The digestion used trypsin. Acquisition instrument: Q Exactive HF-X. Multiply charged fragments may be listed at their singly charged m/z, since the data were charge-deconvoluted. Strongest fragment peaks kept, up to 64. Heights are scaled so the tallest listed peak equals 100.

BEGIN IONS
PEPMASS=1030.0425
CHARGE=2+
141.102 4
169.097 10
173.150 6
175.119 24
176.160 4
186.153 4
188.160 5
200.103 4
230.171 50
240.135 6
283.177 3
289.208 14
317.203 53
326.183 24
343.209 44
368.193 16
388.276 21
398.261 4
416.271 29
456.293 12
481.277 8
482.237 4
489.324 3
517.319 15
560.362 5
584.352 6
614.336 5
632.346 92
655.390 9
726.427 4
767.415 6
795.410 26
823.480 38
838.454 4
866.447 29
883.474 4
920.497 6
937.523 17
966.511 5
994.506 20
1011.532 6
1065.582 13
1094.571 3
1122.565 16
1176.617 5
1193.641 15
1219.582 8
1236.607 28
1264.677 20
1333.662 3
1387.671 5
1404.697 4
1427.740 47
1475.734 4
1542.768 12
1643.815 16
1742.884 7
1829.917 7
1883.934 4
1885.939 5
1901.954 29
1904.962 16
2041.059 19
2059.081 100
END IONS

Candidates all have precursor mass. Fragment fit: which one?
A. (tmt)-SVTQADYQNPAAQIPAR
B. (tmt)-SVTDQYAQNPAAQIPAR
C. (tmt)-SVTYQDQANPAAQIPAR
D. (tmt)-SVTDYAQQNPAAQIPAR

The answer is D, (tmt)-SVTDYAQQNPAAQIPAR.

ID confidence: almost certain, 99%
Identified fragments:
m/z 141.102: int(PA-CO)
m/z 169.097: int(PA)
m/z 175.119: y1
m/z 200.103: int(AQ)
m/z 230.171: tag ion
m/z 240.135: int(PAA)
m/z 289.208: a1
m/z 317.203: b1
m/z 326.183: y3-NH3
m/z 343.209: y3
m/z 368.193: int(PAAQ)
m/z 388.276: a2
m/z 398.261: b2-H2O
m/z 416.271: b2
m/z 456.293: y4
m/z 481.277: int(PAAQI)
m/z 489.324: a3
m/z 517.319: b3
m/z 584.352: y5
m/z 614.336: b4-H2O
m/z 632.346: b4
m/z 655.390: y6
m/z 726.427: y7
m/z 767.415: a5
m/z 795.410: b5
m/z 823.480: y8
m/z 838.454: a6
m/z 866.447: b6
m/z 920.497: y9-NH3
m/z 937.523: y9
m/z 966.511: a7
m/z 994.506: b7
m/z 1065.582: y10
m/z 1094.571: a8
m/z 1122.565: b8
m/z 1176.617: y11-NH3
m/z 1193.641: y11
m/z 1219.582: b9-NH3
m/z 1236.607: b9
m/z 1264.677: y12
m/z 1333.662: b10
m/z 1387.671: b11-NH3
m/z 1404.697: b11
m/z 1427.740: y13
m/z 1475.734: b12
m/z 1542.768: y14
m/z 1643.815: y15
m/z 1742.884: y16
m/z 2059.081: prec